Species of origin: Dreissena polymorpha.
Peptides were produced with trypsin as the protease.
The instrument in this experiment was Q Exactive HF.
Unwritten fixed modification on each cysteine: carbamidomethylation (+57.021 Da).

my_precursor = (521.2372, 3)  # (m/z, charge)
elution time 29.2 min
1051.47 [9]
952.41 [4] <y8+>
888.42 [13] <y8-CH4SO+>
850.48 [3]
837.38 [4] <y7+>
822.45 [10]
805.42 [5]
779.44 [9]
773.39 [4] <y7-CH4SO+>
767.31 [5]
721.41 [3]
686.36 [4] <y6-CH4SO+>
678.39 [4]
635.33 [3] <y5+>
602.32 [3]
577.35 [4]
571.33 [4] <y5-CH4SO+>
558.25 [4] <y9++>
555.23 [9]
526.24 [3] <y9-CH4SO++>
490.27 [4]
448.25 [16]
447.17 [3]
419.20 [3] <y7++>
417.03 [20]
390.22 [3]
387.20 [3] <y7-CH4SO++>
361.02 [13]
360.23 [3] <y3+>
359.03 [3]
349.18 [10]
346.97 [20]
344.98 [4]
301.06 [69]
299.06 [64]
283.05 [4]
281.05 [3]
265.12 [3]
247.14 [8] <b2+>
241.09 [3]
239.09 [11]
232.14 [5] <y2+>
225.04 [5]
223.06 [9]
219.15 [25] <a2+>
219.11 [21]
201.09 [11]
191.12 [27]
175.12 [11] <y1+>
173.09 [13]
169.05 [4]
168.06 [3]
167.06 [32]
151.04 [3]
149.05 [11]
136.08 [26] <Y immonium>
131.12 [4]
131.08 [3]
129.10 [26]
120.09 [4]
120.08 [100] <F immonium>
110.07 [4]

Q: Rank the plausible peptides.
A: VFAEYDSDQM(ox)KGR
Confidence in the match: very high
Runners-up: -

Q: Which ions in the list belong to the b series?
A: b2.

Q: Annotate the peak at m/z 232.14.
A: m/z 232.14 is labelled y2+, which refers to the last 2 residues (GR), charge 1+.

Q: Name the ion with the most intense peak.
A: The identity of the m/z 120.08 peak is F immonium: the immonium ion of phenylalanine.